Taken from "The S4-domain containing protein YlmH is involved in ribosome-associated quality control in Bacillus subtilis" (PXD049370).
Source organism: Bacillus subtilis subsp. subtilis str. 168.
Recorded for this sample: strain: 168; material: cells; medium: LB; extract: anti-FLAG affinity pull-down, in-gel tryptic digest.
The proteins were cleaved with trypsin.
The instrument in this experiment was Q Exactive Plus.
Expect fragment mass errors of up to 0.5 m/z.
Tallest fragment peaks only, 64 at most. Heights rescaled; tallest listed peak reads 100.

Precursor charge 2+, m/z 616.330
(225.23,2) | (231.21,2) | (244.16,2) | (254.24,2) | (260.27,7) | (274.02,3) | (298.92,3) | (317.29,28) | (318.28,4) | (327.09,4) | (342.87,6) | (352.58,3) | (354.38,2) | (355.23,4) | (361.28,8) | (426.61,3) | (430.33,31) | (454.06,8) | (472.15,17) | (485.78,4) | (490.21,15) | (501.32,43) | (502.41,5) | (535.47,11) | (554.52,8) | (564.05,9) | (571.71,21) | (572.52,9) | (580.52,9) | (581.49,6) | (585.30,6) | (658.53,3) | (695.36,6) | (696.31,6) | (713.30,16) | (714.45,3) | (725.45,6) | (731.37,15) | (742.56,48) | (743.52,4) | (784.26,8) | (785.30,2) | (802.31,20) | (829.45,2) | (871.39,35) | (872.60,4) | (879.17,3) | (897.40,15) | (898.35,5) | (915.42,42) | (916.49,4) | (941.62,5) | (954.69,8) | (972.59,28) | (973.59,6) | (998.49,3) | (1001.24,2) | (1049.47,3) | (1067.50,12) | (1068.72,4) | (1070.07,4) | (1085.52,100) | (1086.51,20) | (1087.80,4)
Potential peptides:
1. SGDTEQIALGIK (firm, 99%)
Modified residues: none
Chemical formula: C52H90N14O20
Calculated mass: 1230.6456 Da
Backbone bonds with an ion: 8 of 11
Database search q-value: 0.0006
Source protein: Cell wall-associated protease (wprA, P54423)
Protein positions: 535-546
Species: Bacillus subtilis
Cleavage: one end was not made by the enzyme
Matched peaks:
260.27 y2
317.29 y3
361.28 b4
430.33 y4
472.15 b5-18
490.21 b5
501.32 y5
502.41 y5+i
535.47 y10-18(2+)
564.05 y11-18(2+)
713.30 b7-18
725.45 y7-17
731.37 b7
742.56 y7
743.52 y7+i
802.31 b8
871.39 y8
897.40 b9-18
915.42 b9
916.49 b9+i
972.59 y9
973.59 y9+i
1067.50 b11-18
1085.52 b11
1086.51 b11+i